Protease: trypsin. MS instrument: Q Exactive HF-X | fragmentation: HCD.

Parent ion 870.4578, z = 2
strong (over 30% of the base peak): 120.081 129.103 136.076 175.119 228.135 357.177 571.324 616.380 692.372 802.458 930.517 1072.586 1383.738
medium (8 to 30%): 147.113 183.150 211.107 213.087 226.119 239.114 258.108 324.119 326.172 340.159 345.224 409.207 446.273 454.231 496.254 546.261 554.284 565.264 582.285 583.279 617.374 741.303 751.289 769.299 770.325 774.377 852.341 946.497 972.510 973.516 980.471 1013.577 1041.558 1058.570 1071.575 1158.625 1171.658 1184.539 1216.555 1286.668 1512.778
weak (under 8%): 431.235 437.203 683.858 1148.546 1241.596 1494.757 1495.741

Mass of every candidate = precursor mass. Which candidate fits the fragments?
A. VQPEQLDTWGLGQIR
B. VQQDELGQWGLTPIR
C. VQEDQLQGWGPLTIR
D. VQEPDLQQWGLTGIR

D. How many b and y ions match? 8 for A, 3 for B, 6 for C and 14 for D.

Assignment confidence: 99%
What each peak is:
m/z 228.135: b2
m/z 1383.738: y12
m/z 175.119: y1
m/z 616.380: y6
m/z 930.517: y8
m/z 802.458: y7
m/z 357.177: b3
m/z 692.372: y12²⁺
m/z 1512.778: y13
m/z 211.107: b2-NH3
m/z 1058.570: y9
m/z 213.087: int(PD)
m/z 258.108: int(QE)
m/z 1171.658: y10
m/z 1041.558: y9-NH3
m/z 446.273: y4
m/z 345.224: y3
m/z 454.231: b4
m/z 326.172: int(PDL)
m/z 582.285: int(PDLQQ)
m/z 683.858: y12-NH3²⁺
m/z 1494.757: y13-H2O
m/z 1495.741: y13-NH3
m/z 437.203: b4-NH3